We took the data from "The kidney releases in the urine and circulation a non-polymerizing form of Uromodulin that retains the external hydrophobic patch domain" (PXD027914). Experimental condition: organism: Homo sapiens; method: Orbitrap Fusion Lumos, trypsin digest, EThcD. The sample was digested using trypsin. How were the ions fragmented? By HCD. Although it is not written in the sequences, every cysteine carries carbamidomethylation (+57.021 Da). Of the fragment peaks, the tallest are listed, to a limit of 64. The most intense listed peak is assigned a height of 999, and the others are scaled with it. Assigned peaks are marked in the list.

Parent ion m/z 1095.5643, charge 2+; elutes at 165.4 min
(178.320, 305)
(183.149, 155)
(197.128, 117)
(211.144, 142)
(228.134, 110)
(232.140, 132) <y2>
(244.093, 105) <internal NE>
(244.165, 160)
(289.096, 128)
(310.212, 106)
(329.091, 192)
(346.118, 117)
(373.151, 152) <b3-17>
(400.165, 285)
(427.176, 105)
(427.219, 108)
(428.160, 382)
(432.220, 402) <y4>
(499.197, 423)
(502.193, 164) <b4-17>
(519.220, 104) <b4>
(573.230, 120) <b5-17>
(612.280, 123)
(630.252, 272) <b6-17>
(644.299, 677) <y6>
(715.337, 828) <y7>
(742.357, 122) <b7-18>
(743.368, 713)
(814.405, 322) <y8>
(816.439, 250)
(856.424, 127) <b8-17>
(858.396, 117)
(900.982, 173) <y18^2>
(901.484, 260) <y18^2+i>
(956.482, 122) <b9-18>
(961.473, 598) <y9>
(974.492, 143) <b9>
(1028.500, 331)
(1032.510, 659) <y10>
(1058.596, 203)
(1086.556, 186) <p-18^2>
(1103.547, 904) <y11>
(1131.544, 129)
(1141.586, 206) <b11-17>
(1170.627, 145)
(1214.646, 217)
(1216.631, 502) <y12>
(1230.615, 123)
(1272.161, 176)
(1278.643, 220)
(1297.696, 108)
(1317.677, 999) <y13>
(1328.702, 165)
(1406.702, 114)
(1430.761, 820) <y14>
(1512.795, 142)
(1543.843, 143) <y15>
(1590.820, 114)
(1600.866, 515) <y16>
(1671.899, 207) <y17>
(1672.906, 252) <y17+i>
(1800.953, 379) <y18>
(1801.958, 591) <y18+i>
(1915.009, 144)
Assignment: QFNEAGLLTLAAFVAPDAEGR [0.99]
Bond coverage: 15 of 20
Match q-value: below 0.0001
Neutral mass: 2189.114 Da
Order taken from the database: Q1-N3, P16-D17, A18-E19, G20-R21